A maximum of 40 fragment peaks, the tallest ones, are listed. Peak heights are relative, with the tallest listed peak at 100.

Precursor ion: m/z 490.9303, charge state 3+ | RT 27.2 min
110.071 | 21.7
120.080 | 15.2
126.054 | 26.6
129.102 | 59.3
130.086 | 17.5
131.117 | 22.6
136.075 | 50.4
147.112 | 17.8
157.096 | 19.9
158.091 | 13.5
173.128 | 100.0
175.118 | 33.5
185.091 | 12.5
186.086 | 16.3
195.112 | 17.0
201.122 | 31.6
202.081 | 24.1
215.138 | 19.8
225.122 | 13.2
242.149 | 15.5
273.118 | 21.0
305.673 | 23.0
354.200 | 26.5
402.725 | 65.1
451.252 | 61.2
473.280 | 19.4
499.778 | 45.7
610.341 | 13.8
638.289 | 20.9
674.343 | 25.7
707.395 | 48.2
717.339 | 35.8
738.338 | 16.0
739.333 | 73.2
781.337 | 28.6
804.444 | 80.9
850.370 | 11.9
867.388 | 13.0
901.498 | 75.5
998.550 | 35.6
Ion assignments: 175.118: y1, 473.280: y4, 610.341: y5, 305.673: y5^2+, 707.395: y6, 354.200: y6^2+, 804.444: y7, 402.725: y7^2+, 901.498: y8, 451.252: y8^2+, 998.550: y9, 499.778: y9^2+, 201.122: b2, 158.091: y1-NH3, 173.128: a2, 157.096: int. SP-CO, 185.091: int. SP, 186.086: int. NA, 195.112: int. PP, 202.081: int. SN, 273.118: int. SNA, 110.071: imm H
Best hit: ISNASPPPPHAINR
Reliability: 0.99
Calculated monoisotopic mass: 1469.7739 Da
Precursor mass error: -3.3 ppm
Explained intensity: 63%
Cleavages seen: 8 of 13
Residues the ladder does not order: I1-S2, N3-S5, A11-N13

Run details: The sample comes from Mytilus edulis. Recorded for this sample: material: digestive gland mitochondria; extract: phosphoprotein enrichment; treatment: hypoxia-reoxygenation (10 min anoxia, 15 min reoxygenation). Digestion protease: trypsin. Acquired on Q Exactive.